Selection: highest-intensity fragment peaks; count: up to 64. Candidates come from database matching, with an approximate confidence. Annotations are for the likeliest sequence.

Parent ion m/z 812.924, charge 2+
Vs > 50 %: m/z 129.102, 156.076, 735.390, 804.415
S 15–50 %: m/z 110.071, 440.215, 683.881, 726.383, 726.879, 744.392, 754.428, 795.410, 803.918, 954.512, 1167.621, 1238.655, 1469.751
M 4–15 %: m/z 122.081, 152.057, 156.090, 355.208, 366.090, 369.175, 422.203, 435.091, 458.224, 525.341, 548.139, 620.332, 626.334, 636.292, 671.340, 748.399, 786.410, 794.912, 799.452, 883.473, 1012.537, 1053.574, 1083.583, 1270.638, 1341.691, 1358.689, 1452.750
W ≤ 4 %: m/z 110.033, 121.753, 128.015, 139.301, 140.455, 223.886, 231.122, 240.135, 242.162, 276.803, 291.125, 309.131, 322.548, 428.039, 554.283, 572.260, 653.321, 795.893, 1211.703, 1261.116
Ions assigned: [(110.071, "imm(H)"), (156.076, "y1"), (355.208, "y3"), (369.175, "b3-H2O"), (440.215, "b4-H2O"), (458.224, "b4"), (572.260, "b5"), (626.334, "y5"), (653.321, "b6-H2O"), (671.340, "b6"), (683.881, "y12^2+"), (726.383, "b13-H2O^2+"), (726.879, "b13-NH3^2+"), (735.390, "b13^2+"), (748.399, "y13^2+"), (754.428, "y6"), (803.918, "prec-H2O^2+"), (804.415, "prec-NH3^2+"), (883.473, "y7"), (954.512, "y8"), (1053.574, "y9"), (1167.621, "y10"), (1238.655, "y11"), (1270.638, "b11"), (1341.691, "b12"), (1452.750, "b13-NH3"), (1469.751, "b13")]
First choice: EEKANVAEKRDAKH - near certain
Modifications: none
Chemical formula: C67H113N23O24
Share of listed intensity explained: 70%
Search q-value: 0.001
Measured neutral mass: 1623.833 Da

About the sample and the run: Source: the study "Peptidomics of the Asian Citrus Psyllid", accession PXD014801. Organism(s): Diaphorina citri. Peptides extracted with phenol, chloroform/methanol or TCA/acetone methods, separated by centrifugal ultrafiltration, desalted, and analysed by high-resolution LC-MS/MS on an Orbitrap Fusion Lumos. The peptides were analyzed without enzymatic digestion. Instrument for these spectra: Orbitrap Fusion Lumos.